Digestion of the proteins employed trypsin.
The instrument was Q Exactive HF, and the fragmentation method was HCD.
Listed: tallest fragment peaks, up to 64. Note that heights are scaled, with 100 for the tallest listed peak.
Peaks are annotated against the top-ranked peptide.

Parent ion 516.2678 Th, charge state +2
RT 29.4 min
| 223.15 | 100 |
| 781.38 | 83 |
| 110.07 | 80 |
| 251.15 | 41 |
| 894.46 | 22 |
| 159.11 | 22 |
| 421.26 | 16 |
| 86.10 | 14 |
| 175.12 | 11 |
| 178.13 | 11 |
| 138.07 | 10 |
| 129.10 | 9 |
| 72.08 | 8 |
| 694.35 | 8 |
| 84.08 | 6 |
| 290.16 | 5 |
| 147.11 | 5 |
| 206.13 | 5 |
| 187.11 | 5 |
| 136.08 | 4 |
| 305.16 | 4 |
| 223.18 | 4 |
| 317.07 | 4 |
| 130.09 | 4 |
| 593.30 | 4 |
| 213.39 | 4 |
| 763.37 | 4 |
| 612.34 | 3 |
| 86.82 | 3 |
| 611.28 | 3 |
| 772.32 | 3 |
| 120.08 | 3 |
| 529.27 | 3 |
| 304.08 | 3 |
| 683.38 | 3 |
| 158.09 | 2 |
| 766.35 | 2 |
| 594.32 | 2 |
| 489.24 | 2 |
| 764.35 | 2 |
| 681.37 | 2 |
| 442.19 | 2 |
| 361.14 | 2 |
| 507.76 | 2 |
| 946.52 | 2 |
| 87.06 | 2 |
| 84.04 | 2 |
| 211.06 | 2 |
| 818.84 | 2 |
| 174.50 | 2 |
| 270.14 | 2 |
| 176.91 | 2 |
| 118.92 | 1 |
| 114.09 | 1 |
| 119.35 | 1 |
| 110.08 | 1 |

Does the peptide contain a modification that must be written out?
Nope.

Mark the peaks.
a2 at 223.15, y7 at 781.38, Imm-H at 110.07, b2 at 251.15, y8 at 894.46, y3 at 421.26, Imm-L/I at 86.10, y1 at 175.12, Imm-V at 72.08, y6 at 694.35, y2-NH3 at 305.16, y5 at 593.30, y7-H2O at 763.37, b6 at 611.28, Imm-F at 120.08, y1-NH3 at 158.09, y7-NH3 at 764.35, int(STGD) at 361.14

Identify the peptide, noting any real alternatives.
1. HISTGDVFR (confidence 99%)